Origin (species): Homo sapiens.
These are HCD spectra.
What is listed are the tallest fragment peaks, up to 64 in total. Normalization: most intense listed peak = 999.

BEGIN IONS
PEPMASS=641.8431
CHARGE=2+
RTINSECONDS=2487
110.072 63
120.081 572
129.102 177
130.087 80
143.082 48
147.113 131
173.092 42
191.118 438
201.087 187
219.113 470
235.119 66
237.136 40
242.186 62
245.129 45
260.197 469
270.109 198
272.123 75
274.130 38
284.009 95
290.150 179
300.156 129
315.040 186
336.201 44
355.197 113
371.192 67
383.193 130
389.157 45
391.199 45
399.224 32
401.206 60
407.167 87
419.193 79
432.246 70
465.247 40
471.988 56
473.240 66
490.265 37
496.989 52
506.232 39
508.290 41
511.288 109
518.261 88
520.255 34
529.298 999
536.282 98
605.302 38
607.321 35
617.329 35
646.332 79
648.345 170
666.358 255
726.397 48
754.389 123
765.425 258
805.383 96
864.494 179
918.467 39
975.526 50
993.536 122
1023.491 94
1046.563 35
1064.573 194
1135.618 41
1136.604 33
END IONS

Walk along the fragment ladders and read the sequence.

With a charge of 2+, the precursor at m/z 641.8431 amounts to 1281.672 Da as a neutral molecule.

y ladder, starting at 19.018 for water plus a proton, read from the C-terminus:
y1 147.113: +128.095 = K
y2 260.197: +113.084 = L/I
y4 432.246: +172.049 = a gap, perhaps D + G
y5 529.298: +97.052 = P
y6 666.358: +137.060 = H
y7 765.425: +99.067 = V
y8 864.494: +99.069 = V
y9 993.536: +129.042 = E
y10 1064.573: +71.037 = A
y11 1135.618: +71.045 = A
Beyond the last y ion, up to the whole peptide (MH+): 147.06 = F

b series (read from the N-terminus; start 1.007, a proton):
b2 219.113: +218.106 = a gap, perhaps A + F
b3 290.150: +71.037 = A
b4 419.193: +129.043 = E
b5 518.261: +99.068 = V
b6 617.329: +99.068 = V
b7 754.389: +137.060 = H
b(n) 1023.491: +269.102 = a gap that this step does not resolve
Remaining mass between the last b ion and MH+ - H2O: 241.18 = a gap, perhaps K + L/I

Sequence with mass gaps: FAAEVVHP<gap 172.049>LK. Each L may be isoleucine.

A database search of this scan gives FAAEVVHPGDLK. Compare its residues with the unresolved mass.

172.049: GD, 172.048 by calculation
Its calculated mass is 1281.672 Da, and the precursor gives 1281.672.

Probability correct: 99%
Ion assignments: {"y5": 529.298, "immonium F": 120.081, "b2": 219.113, "y2": 260.197, "a2": 191.118, "y7": 765.425, "y6": 666.358, "PGD internal": 270.109, "y10": 1064.573, "AE internal": 201.087, "y8": 864.494, "b3": 290.150, "y1-H2O": 129.102, "y6-H2O": 648.345, "y1": 147.113, "PGDL internal": 383.193, "AEV internal": 300.156, "b7": 754.389, "y9": 993.536, "y5-H2O": 511.288, "b10": 1023.491, "b5": 518.261, "HPGD internal": 407.167, "y1-NH3": 130.087, "b4": 419.193, "AAE internal": 272.123, "y4": 432.246, "AAEV internal": 371.192, "HP internal": 235.119, "immonium H": 110.072, "y2-H2O": 242.186, "y9-H2O": 975.526, "a7": 726.397, "AA internal": 143.082, "a4": 391.199, "VVH internal": 336.201, "AE-CO internal": 173.092, "y11": 1135.618, "EVVH internal": 465.247, "VH internal": 237.136, "a5": 490.265, "b6": 617.329, "y10-H2O": 1046.563, "AEVV internal": 399.224}